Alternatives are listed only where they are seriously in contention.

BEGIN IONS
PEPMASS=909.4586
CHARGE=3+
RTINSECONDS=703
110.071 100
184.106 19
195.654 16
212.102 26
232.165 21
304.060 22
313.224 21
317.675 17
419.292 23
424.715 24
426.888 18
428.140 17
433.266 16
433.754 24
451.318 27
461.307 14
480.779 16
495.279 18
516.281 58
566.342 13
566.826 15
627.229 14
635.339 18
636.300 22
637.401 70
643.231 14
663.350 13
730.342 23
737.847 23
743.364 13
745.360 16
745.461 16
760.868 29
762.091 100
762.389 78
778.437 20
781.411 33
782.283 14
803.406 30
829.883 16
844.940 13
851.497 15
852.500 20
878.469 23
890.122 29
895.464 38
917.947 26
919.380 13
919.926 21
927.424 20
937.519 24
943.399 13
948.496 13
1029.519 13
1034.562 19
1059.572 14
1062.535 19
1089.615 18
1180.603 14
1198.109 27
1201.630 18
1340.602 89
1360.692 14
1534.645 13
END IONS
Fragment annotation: y1 +K[TMTpro] at 451.318 | y2 +W at 637.401 | y4 +NW at 937.519 | y5 +P at 1034.562 | b3^2+ +[TMTpro]-R[Deamidated]GD at 317.675 | b4 +F at 781.411 | b6^2+ +IH at 516.281 | Imm-H at 110.071
Candidate: [TMTpro]-R[Deamidated]GDFIHVMDNSDPNWWK[TMTpro] (doubtful, 30%) / something else (leaning, 70%)
Observed mass: 2725.354 Da

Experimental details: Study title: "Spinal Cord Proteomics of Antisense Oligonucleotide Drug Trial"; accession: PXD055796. Taxon: Homo sapiens. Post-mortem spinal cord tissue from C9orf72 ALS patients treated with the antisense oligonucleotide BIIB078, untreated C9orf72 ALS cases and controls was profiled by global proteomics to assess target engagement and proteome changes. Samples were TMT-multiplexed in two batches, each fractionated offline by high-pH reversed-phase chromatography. Sample conditions: run type: fraction series; material: spinal cord tissue; extract: high-pH reversed-phase peptide fraction; fraction: 86. Enzyme: trypsin. Fragmentation: HCD; instrument: Orbitrap Astral.